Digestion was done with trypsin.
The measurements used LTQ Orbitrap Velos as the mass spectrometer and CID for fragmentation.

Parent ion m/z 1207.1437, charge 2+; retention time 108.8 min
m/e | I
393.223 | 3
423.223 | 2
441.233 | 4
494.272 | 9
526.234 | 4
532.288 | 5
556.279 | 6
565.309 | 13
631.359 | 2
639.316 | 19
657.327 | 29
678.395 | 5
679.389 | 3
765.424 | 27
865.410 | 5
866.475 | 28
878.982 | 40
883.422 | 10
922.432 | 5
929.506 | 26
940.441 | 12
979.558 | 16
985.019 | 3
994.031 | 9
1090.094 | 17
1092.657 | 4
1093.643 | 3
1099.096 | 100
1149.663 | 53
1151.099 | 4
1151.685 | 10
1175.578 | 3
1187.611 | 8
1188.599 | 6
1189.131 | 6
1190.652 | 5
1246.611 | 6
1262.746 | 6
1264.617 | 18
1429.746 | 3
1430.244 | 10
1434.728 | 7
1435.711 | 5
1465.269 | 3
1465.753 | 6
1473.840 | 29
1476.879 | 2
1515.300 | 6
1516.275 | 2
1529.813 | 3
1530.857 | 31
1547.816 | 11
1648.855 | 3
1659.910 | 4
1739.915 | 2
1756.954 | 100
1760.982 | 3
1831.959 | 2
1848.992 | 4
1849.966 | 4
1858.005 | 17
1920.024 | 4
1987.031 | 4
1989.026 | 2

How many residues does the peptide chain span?
23 residues.

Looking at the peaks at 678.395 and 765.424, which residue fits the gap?
Difference 87.029, in line with serine (S) (residue mass 87.032).

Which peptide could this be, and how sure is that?
1. ICPIETPEGPNIGLITSLATFAR (prob. 0.99)

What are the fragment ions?
1756.954 y17, 1099.096 y21(2+), 1149.663 y11, 878.982 y17(2+), 1530.857 y15, 657.327 b6, 1473.840 y14, 866.475 y8, 765.424 y7, 929.506 y18(2+), 639.316 b6-H2O, 1264.617 b12, 1858.005 y18, 1090.094 y21-H2O(2+), 979.558 y9, 565.309 y5, 940.441 b9, 1547.816 b15, 883.422 b8, 994.031 y19(2+), 494.272 y4, 1434.728 b14, 556.279 b5, 1262.746 y12, 1246.611 b12-H2O, 865.410 b8-H2O, 678.395 y6, 922.432 b9-H2O, 441.233 internal-PIET, 1848.992 b18, 1659.910 y16, 1920.024 b19, 1987.031 y19, 393.223 y3, 1648.855 b16, 985.019 y19-H2O(2+), 1529.813 b15-H2O, 1739.915 y17-NH3, 1831.959 b18-NH3

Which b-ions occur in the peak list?
b5, b6, b8, b9, b12, b14, b15, b16, b18 and b19.

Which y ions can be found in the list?
y3, y4, y5, y6, y7, y8, y9, y11, y12, y14, y15, y16, y17, y18, y19 and y21.